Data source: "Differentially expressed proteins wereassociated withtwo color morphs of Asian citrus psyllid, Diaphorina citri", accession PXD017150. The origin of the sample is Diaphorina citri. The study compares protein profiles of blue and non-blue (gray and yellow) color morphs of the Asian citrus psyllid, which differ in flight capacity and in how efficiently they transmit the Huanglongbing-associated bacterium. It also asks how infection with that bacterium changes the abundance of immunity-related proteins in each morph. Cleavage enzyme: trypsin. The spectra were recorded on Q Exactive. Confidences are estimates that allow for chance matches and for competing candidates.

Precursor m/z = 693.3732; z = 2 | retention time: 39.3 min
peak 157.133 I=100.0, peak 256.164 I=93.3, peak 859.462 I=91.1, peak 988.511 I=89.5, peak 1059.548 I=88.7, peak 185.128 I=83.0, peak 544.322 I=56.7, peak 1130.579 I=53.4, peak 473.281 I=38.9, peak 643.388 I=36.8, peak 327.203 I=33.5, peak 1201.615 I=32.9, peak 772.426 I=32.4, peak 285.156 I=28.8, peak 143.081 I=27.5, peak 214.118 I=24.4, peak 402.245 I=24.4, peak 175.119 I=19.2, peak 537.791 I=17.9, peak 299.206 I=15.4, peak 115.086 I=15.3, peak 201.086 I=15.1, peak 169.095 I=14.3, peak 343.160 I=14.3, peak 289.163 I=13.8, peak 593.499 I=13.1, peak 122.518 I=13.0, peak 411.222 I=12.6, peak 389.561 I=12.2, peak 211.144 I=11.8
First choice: ALAAAESEVAALNR, very strong, 99%
Monoisotopic mass: 1384.7310 Da
Error: +0.6 ppm
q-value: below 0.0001
Species: Diaphorina citri
Neutral mass: 1384.732 Da
Peak assignments:
peak 157.133 I=100.0 (a2+), peak 256.164 I=93.3 (b3+), peak 859.462 I=91.1 (y8+), peak 988.511 I=89.5 (y9+), peak 1059.548 I=88.7 (y10+), peak 185.128 I=83.0 (b2+), peak 544.322 I=56.7 (y5+), peak 1130.579 I=53.4 (y11+), peak 473.281 I=38.9 (y4+), peak 643.388 I=36.8 (y6+), peak 327.203 I=33.5 (b4+), peak 1201.615 I=32.9 (y12+), peak 772.426 I=32.4 (y7+), peak 285.156 I=28.8 (unknown), peak 143.081 I=27.5 (AA internal), peak 214.118 I=24.4 (AAA internal), peak 402.245 I=24.4 (y3+), peak 175.119 I=19.2 (y1+), peak 537.791 I=17.9 (unknown), peak 299.206 I=15.4 (a4+), peak 115.086 I=15.3 (AA-CO internal), peak 201.086 I=15.1 (AE internal), peak 169.095 I=14.3 (unknown), peak 343.160 I=14.3 (AAAE internal), peak 289.163 I=13.8 (y2+), peak 593.499 I=13.1 (unknown), peak 122.518 I=13.0 (unknown), peak 411.222 I=12.6 (unknown), peak 389.561 I=12.2 (unknown), peak 211.144 I=11.8 (unknown)